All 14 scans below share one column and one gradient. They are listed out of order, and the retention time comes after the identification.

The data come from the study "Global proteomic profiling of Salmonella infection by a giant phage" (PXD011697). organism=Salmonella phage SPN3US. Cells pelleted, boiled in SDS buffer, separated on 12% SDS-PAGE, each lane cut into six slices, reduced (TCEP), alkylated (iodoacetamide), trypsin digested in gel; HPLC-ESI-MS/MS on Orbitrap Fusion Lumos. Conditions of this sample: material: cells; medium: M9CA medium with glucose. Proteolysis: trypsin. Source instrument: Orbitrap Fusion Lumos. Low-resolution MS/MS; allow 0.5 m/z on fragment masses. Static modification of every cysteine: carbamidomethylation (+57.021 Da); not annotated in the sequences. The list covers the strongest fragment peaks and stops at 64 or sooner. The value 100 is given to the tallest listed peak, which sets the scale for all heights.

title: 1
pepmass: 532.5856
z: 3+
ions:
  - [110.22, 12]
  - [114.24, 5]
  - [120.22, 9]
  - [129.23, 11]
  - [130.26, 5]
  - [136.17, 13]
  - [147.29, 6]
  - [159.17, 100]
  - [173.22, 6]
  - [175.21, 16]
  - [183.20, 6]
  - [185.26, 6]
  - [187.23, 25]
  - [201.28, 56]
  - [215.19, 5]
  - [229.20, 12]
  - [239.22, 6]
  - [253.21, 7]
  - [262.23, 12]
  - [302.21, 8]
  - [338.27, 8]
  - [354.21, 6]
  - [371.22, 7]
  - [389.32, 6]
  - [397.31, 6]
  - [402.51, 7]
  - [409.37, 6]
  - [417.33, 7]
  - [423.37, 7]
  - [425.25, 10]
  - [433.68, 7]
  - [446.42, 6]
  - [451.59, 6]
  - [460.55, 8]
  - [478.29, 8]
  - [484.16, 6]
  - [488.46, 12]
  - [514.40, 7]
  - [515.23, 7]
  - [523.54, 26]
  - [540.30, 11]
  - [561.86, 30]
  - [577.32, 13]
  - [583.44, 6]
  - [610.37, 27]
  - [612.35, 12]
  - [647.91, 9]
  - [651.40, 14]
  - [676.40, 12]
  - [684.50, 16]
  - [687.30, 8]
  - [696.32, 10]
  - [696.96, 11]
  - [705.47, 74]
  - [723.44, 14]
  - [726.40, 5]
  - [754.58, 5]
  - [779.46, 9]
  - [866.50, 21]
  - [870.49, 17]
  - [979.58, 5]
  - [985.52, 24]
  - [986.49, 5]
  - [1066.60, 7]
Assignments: 175.21: y1, 338.27: y2, 409.37: y3, 262.23: y4 2+, 610.37: y5, 723.44: y6, 870.49: y7, 985.52: y8, 561.86: y9 2+, 612.35: y10 2+, 647.91: y11 2+, 705.47: y12 2+, 187.23: b2, 302.21: b3, 726.40: b7, 159.17: a2, 110.22: imm(H), 120.22: imm(F), 136.17: imm(Y)
Peptide call: SVDATHDFLSNAYR
Reliability: confident
Alternative assignments: none
RT (min): 55.7

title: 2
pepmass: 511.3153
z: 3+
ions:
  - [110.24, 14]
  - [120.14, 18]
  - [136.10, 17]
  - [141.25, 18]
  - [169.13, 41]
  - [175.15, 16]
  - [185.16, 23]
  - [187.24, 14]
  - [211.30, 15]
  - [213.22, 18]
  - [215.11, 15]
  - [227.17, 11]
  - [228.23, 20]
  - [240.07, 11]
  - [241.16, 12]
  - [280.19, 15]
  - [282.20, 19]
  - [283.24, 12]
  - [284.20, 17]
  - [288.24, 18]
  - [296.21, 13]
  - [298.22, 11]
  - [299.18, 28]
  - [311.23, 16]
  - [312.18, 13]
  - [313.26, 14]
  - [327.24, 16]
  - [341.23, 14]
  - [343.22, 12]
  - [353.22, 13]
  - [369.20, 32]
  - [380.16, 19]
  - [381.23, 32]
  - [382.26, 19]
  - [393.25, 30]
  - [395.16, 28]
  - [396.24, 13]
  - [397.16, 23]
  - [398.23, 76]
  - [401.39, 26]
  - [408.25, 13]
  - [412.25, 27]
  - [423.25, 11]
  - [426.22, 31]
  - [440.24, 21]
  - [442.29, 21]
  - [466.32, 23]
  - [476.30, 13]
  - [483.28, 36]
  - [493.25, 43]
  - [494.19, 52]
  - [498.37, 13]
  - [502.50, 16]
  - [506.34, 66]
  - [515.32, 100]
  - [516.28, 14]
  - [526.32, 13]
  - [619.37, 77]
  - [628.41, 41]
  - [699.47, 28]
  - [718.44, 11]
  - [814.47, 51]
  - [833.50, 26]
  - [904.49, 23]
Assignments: 175.15: y1, 288.24: y2, 401.39: y3, 515.32: y4, 628.41: y5, 699.47: y6, 814.47: y7, 280.19: b3, 393.25: b4, 506.34: b5, 619.37: b6, 718.44: b7, 833.50: b8, 904.49: b9, 516.28: y4 isotope
Peptide call: AAHLLIVDALNLIR
Reliability: confident
Alternative assignments: none
RT (min): 101.3

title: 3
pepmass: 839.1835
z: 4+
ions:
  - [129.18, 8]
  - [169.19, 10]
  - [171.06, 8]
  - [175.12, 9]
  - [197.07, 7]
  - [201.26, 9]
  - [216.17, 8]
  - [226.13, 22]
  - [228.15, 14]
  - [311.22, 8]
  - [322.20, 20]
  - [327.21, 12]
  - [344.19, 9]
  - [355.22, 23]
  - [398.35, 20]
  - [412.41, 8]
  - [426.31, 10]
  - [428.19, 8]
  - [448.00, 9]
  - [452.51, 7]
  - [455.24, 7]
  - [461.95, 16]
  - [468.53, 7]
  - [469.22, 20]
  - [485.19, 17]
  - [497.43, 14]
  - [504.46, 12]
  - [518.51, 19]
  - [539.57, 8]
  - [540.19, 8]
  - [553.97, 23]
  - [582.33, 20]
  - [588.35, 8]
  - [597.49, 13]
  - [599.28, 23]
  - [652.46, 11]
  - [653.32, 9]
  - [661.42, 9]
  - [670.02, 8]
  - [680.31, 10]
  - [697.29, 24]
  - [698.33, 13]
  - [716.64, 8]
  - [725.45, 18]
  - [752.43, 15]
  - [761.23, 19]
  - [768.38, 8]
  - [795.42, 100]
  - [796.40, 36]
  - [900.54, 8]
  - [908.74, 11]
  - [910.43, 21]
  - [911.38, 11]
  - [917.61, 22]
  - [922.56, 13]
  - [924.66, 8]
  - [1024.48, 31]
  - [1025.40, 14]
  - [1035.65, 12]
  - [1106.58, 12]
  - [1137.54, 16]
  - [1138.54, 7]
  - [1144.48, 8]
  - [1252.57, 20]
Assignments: 175.12: y1, 322.20: y2, 485.19: y3, 599.28: y4, 698.33: y5, 795.42: y6, 398.35: y6 2+, 910.43: y7, 1024.48: y8, 1137.54: y9, 1252.57: y10, 917.61: y15 2+, 428.19: b5, 752.43: b8, 426.31: b9 2+, 922.56: b10, 461.95: b10 2+, 1035.65: b11, 518.51: b11 2+, 1106.58: b12, 553.97: b12 2+, 597.49: b13 2+, 661.42: b14 2+, 725.45: b15 2+, 761.23: b16 2+, 680.31: y5-H2O, 716.64: b15-H2O 2+, 171.06: a2, 327.21: b4 or b7 2+, 796.40: y6 isotope, 911.38: y7 isotope, 1025.40: y8 isotope, 1138.54: y9 isotope
Peptide call: TPAGTKPVVALASQQAPQENLDLNDPVNYFR
Reliability: confident
Alternative assignments: none
RT (min): 81.6

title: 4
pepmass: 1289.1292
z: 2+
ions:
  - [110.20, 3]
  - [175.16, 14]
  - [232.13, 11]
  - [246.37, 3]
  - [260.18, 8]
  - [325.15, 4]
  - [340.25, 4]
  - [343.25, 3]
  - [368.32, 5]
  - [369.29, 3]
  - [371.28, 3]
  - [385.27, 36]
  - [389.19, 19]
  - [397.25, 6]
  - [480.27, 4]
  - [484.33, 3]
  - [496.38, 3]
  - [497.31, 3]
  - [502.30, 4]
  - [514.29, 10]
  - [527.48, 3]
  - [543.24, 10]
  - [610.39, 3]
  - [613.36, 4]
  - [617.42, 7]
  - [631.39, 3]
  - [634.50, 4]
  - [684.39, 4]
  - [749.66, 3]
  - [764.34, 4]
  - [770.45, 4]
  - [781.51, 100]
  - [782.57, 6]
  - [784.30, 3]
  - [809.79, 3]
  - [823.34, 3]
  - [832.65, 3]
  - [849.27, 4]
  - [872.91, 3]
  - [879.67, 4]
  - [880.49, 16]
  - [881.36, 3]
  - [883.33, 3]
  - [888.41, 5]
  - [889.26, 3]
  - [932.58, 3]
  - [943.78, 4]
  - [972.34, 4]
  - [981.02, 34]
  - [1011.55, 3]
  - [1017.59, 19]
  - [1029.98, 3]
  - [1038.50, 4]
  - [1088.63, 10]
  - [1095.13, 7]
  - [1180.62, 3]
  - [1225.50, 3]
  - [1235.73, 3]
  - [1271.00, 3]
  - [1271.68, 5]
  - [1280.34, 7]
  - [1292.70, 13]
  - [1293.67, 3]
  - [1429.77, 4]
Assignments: 175.16: y1, 385.27: y3, 514.29: y4, 613.36: y5, 684.39: y6, 781.51: y7, 880.49: y8, 1017.59: y9, 1088.63: y10, 1235.73: y11, 1292.70: y12, 1429.77: y13, 981.02: y19 2+, 1038.50: y20 2+, 1095.13: y21 2+, 260.18: b2, 389.19: b3, 502.30: b4, 617.42: b5, 368.32: y3-NH3, 496.38: y4-H2O, 371.28: b3-H2O, 484.33: b4-H2O, 784.30: b7-H2O, 232.13: a2, 110.20: imm(H), 782.57: y7 isotope, 881.36: y8 isotope, 1293.67: y12 isotope
Peptide call: CVELDGQSGTTHGFAHVPAVEPLR
Reliability: confident
Alternative assignments: none
RT (min): 65.0

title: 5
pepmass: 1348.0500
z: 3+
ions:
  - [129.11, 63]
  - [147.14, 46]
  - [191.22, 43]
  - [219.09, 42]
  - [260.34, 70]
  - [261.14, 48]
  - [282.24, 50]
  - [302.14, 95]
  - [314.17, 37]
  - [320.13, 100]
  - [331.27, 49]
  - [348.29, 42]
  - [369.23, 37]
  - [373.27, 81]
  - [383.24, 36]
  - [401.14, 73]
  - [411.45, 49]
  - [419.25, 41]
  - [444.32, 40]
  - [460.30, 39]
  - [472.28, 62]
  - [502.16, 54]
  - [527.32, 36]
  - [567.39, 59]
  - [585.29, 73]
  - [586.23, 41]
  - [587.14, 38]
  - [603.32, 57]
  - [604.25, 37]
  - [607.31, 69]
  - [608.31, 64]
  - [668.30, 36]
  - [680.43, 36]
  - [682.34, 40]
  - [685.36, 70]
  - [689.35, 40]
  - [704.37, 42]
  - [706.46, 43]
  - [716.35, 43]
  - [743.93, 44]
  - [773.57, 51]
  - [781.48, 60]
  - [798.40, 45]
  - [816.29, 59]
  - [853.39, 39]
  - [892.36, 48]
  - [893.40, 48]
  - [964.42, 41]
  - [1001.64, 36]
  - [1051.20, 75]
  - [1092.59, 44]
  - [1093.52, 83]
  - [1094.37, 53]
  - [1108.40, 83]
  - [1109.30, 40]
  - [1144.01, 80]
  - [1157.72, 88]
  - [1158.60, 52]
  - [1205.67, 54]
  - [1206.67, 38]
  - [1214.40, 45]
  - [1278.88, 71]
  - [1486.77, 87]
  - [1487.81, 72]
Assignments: 147.14: y1, 260.34: y2, 331.27: y3, 460.30: y4, 607.31: y5, 706.46: y6, 892.36: y8, 1092.59: y10, 1205.67: y11, 1486.77: y14, 219.09: b2, 320.13: b3, 419.25: b4, 1093.52: b10, 1001.64: b18 2+, 1108.40: b20 2+, 1157.72: b21 2+, 1214.40: b22 2+, 1278.88: b23 2+, 129.11: y1-H2O, 401.14: b4-H2O, 603.32: b6-H2O or y11 2+, 1051.20: b19 2+ or b29 3+, 1094.37: b10 isotope, 1206.67: y11 isotope, 1487.81: y14 isotope
Peptide call: SMTVTTMGQRPTKPLPFQVNVIEPAILEAGEVFEAIK
Reliability: confident
Alternative assignments: none
RT (min): 123.4

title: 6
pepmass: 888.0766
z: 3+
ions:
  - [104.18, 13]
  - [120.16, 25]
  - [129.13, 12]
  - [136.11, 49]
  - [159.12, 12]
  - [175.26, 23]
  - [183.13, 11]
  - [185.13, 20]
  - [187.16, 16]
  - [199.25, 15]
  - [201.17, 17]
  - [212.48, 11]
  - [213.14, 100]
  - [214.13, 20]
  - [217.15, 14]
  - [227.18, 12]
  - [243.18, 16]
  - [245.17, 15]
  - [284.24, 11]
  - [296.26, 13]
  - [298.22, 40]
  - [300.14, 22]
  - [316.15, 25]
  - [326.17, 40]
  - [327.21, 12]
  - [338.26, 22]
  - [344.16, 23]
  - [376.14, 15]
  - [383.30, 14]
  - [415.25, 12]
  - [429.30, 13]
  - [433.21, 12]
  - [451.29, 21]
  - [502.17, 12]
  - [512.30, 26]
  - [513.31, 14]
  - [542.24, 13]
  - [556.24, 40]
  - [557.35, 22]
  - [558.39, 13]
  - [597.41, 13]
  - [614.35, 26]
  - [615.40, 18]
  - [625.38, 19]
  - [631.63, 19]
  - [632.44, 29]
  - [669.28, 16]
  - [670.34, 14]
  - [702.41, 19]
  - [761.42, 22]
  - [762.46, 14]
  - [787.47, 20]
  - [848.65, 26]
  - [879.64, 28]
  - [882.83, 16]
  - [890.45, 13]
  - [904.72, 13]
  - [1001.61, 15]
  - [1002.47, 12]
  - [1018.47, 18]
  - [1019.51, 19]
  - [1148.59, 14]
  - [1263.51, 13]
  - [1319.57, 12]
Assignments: 175.26: y1, 338.26: y2, 451.29: y3, 614.35: y4, 761.42: y5, 1018.47: y7, 1319.57: y10, 904.72: y14 2+, 213.14: b2, 344.16: b3, 556.24: b5, 669.28: b6, 1148.59: y8-NH3, 326.17: b3-H2O, 185.13: a2, 316.15: a3, 104.18: imm(M), 120.16: imm(F), 136.11: imm(Y), 762.46: y5 isotope
Peptide call: [Gln->pyro-Glu]-QTMPDIGELPDYGPFEQFYLYR
Reliability: confident
Alternative assignments: none
RT (min): 113.1

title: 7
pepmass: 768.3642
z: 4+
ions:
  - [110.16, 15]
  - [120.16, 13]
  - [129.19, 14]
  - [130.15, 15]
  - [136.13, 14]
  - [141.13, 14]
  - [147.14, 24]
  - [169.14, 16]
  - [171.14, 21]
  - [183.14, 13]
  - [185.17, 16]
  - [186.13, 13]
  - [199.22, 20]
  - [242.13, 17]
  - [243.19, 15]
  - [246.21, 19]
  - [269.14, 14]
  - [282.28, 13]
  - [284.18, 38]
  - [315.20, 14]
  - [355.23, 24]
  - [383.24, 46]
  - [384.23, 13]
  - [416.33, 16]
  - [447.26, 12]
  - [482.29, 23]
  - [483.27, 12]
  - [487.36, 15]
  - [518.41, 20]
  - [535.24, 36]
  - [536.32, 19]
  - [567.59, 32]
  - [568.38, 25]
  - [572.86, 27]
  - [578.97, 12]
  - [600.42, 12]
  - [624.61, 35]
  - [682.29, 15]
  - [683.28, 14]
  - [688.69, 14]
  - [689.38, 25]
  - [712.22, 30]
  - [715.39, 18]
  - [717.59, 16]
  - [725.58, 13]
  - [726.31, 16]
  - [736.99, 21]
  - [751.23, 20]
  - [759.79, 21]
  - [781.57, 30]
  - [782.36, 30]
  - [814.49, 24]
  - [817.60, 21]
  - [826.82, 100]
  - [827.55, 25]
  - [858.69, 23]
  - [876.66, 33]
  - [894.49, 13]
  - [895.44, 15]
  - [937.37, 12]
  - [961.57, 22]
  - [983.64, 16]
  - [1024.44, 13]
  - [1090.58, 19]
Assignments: 147.14: y1, 895.44: y7, 1024.44: y8, 269.14: b2, 518.41: b10 2+, 567.59: b11 2+, 624.61: b12 2+, 717.59: b14 2+, 781.57: b15 2+, 129.19: y1-H2O, 242.13: y2-H2O, 535.24: y4-NH3, 751.23: b8-H2O, 110.16: imm(H), 136.13: imm(Y)
Peptide call: HMTADAAAHEVIEGQATALEELDDEYLK
Reliability: confident
Alternative assignments: none
RT (min): 92.2

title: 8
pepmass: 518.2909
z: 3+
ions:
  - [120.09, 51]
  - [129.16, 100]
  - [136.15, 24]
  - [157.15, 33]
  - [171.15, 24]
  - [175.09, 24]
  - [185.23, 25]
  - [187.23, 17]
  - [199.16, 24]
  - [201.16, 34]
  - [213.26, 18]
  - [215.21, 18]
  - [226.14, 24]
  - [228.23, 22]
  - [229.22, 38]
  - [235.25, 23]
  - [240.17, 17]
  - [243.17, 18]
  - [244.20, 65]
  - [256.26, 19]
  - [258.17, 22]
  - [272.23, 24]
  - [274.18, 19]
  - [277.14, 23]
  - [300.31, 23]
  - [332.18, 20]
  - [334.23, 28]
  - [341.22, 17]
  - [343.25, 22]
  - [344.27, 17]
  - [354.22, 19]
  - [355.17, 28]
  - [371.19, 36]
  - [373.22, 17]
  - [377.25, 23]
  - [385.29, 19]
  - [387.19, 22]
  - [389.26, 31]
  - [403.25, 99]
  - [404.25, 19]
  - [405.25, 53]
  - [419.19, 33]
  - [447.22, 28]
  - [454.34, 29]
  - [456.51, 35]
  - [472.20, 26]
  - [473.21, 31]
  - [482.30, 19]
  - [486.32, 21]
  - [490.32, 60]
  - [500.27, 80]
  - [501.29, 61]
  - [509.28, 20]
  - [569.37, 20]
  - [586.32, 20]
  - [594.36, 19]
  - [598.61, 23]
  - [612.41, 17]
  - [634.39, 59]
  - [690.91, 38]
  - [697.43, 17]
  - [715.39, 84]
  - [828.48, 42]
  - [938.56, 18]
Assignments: 244.20: y2, 343.25: y3, 586.32: y5, 715.39: y6, 828.48: y7, 157.15: b2, 272.23: b3, 385.29: b4, 612.41: b6, 226.14: y2-H2O, 569.37: y5-NH3, 594.36: b6-H2O, 129.16: a2 or y1-H2O
Peptide call: GVDLLNIIEQDVPK
Reliability: confident
Alternative assignments: none
RT (min): 103.2

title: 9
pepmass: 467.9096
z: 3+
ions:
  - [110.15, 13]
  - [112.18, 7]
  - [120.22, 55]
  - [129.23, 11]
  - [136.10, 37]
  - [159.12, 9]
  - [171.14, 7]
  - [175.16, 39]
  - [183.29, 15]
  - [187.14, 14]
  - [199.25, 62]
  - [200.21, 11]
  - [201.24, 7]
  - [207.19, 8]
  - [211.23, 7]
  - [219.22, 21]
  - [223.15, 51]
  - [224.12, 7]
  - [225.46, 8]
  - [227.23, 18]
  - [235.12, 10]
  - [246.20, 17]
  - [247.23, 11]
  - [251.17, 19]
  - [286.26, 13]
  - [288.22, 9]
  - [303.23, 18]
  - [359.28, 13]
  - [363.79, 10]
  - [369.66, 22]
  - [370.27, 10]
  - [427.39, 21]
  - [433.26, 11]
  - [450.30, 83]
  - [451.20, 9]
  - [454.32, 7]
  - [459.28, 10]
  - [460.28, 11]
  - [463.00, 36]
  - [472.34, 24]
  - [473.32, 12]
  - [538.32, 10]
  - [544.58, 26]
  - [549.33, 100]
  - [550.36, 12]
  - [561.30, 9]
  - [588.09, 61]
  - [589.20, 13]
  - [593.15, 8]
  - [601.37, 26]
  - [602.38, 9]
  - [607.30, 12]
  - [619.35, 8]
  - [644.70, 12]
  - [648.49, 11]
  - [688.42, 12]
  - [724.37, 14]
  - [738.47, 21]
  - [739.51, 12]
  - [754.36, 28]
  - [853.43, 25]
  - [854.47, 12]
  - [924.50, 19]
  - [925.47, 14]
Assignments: 175.16: y1, 303.23: y2, 450.30: y3, 549.33: y4, 648.49: y5, 211.23: b3 2+, 607.30: b5, 754.36: b6, 853.43: b7, 427.39: b7 2+, 433.26: y3-NH3, 120.22: imm(F), 136.10: imm(Y), 451.20: y3 isotope, 854.47: b7 isotope
Peptide call: YKEADFVVFQR
Reliability: confident
Alternative assignments: none
RT (min): 58.9

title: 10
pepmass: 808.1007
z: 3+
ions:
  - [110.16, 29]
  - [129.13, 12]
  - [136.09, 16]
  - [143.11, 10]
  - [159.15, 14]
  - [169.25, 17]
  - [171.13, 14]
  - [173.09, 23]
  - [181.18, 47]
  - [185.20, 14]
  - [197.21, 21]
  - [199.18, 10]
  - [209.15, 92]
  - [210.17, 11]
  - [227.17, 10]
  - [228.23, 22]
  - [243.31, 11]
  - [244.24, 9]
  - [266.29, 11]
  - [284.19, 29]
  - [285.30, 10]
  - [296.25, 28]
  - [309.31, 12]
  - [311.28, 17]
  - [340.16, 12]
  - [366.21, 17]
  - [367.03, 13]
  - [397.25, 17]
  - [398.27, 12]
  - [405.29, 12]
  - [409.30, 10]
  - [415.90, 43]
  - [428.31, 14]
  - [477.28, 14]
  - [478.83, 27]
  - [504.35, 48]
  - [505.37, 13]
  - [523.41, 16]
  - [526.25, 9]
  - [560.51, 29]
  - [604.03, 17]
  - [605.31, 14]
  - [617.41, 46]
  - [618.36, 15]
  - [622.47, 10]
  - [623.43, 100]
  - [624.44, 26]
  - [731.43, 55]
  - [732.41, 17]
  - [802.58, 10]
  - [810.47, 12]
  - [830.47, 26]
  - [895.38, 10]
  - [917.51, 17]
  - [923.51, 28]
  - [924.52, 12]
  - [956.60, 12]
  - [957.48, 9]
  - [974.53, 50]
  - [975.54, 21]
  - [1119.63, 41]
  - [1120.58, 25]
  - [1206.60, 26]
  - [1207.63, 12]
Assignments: 284.19: y2, 397.25: y3, 199.18: y3 2+, 526.25: y4, 623.43: y5, 923.51: y7, 1119.63: y9, 560.51: y9 2+, 1206.60: y10, 604.03: y10 2+, 209.15: b2, 405.29: b4, 504.35: b5, 617.41: b6, 309.31: b6 2+, 731.43: b7, 366.21: b7 2+, 830.47: b8, 415.90: b8 2+, 917.51: b9, 974.53: b10, 129.13: y1-H2O, 956.60: b10-H2O, 181.18: a2, 110.16: imm(H), 159.15: imm(W), 505.37: b5 isotope, 618.36: b6 isotope, 624.44: y5 isotope, 732.41: b7 isotope, 924.52: y7 isotope, 975.54: b10 isotope, 1120.58: y9 isotope, 1207.63: y10 isotope
Peptide call: HAPVVINVSGLESPVNWPELHK
Reliability: confident
Alternative assignments: none
RT (min): 81.7

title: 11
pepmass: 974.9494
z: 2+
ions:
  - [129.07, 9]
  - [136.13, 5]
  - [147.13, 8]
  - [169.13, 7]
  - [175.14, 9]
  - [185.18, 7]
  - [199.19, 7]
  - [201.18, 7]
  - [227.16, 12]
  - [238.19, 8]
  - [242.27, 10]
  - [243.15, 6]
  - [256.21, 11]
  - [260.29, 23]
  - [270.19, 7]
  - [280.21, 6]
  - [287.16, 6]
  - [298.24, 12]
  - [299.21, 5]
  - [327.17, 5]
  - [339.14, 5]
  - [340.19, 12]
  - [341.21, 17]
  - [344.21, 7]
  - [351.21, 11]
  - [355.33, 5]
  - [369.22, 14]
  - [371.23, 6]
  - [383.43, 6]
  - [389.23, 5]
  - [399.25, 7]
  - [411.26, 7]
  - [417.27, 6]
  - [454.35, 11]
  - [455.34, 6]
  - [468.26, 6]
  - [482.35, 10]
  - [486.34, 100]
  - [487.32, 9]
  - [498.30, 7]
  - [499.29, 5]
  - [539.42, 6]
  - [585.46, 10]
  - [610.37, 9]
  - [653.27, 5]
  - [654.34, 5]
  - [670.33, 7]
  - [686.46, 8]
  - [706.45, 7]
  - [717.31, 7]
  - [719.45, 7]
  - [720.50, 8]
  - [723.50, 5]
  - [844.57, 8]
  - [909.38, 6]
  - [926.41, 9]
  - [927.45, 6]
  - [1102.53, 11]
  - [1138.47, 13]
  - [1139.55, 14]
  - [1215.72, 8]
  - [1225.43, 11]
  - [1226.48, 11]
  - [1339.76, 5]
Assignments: 147.13: y1, 260.29: y2, 389.23: y3, 486.34: y4, 585.46: y5, 686.46: y6, 844.57: y8, 1102.53: y10, 1215.72: y11, 344.21: b4, 129.07: y1-H2O, 242.27: y2-H2O, 371.23: y3-H2O, 468.26: y4-H2O, 327.17: b4-NH3, 717.31: b7-NH3, 201.18: a3, 706.45: a7
Peptide call: NGGDM[Oxidation]GWLEESATVPELK
Reliability: confident
Alternative assignments: none
RT (min): 74.1

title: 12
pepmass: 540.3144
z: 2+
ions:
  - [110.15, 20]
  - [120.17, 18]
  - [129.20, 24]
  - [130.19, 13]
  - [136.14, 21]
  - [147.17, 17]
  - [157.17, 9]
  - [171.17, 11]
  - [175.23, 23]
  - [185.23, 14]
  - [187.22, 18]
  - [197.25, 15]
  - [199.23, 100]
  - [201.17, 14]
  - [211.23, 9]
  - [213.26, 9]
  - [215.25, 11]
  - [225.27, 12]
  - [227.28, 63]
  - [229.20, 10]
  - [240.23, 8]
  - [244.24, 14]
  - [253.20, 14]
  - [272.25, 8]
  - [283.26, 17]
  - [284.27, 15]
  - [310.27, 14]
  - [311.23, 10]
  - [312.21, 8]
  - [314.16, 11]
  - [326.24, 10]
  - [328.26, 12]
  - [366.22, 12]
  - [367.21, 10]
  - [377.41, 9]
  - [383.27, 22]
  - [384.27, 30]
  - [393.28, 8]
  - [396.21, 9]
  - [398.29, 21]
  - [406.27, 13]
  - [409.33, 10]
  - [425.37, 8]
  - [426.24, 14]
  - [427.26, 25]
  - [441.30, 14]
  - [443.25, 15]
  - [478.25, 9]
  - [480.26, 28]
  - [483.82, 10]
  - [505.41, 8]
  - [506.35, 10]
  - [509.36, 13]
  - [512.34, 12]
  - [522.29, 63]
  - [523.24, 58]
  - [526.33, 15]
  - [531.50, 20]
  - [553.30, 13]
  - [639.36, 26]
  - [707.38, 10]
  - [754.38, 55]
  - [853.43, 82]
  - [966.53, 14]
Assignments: 147.17: y1, 284.27: y2, 398.29: y4, 526.33: y5, 639.36: y6, 754.38: y7, 853.43: y8, 427.26: y8 2+, 966.53: y9, 483.82: y9 2+, 227.28: b2, 326.24: b3, 441.30: b4, 129.20: y1-H2O, 199.23: a2, 531.50: prec-H2O 2+, 110.15: imm(H)
Peptide call: LLVDIQGGHK
Reliability: confident
Alternative assignments: none
RT (min): 46.7

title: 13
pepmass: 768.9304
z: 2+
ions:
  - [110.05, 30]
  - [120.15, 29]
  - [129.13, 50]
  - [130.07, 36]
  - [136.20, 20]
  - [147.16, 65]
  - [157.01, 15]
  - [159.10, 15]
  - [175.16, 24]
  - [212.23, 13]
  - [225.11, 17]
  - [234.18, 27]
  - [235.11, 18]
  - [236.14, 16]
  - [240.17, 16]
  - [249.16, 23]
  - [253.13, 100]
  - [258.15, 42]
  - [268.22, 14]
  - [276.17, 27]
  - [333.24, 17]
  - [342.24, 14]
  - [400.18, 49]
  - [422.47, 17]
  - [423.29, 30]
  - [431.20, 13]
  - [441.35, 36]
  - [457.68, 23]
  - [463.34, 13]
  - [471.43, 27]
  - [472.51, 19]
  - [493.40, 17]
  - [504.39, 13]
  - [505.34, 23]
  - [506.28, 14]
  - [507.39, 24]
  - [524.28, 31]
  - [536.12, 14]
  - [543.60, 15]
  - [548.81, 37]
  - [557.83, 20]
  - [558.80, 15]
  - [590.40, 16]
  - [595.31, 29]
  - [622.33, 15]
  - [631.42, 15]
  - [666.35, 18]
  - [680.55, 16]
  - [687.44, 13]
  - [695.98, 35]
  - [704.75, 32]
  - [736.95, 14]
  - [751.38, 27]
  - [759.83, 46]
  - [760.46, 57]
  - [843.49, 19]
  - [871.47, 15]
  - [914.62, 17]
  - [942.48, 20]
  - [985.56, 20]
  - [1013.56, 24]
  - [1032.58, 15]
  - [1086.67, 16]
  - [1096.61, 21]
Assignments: 147.16: y1, 276.17: y2, 524.28: y4, 666.35: y6, 942.48: y8, 1096.61: y10, 548.81: y10 2+, 441.35: b4, 871.47: b8, 1013.56: b10, 695.98: b13 2+, 258.15: y2-H2O, 129.13: a1, 843.49: a8, 985.56: a10, 1086.67: a11, 423.29: b4-H2O or y3, 595.31: y5 or b6, 759.83: prec-H2O 2+, 120.15: imm(F), 136.20: imm(Y)
Peptide call: RGVKPGLYAATFEK
Reliability: confident
Alternative assignments: none
RT (min): 45.8

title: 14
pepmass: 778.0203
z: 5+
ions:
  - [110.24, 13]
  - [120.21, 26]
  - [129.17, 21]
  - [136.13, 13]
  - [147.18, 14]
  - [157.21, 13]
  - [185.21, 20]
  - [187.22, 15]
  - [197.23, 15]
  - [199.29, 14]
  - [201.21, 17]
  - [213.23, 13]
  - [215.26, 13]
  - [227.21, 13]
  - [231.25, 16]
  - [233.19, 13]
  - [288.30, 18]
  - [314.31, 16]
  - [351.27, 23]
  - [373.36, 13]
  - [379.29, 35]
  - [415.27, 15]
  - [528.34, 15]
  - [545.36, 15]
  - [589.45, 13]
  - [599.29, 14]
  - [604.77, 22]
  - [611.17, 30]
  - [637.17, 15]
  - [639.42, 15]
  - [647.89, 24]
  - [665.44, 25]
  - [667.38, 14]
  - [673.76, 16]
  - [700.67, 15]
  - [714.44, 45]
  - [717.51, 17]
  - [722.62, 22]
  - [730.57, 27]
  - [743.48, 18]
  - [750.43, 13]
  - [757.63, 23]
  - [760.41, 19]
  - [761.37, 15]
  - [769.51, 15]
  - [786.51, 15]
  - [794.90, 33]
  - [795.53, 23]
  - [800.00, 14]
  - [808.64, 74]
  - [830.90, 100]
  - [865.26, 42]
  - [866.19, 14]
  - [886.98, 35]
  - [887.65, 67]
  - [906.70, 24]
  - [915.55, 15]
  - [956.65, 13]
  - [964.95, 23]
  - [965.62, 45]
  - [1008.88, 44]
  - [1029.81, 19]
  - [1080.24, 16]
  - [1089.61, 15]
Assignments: 147.18: y1, 373.36: y3, 187.22: y3 2+, 639.42: y5, 1089.61: y9, 545.36: y9 2+, 730.57: y12 2+, 794.90: y13 2+, 830.90: y14 2+, 886.98: y15 2+, 1029.81: y18 2+, 1080.24: y19 2+, 379.29: b4, 589.45: b6, 717.51: b7, 637.17: b12 2+, 665.44: b13 2+, 722.62: b14 2+, 129.17: y1-H2O, 110.24: imm(H)
Peptide call: GLAHPLKPVVM[Oxidation]LGNNGLTEGVLAEIEQALEHHELIK
Reliability: confident
Alternative assignments: none
RT (min): 111.7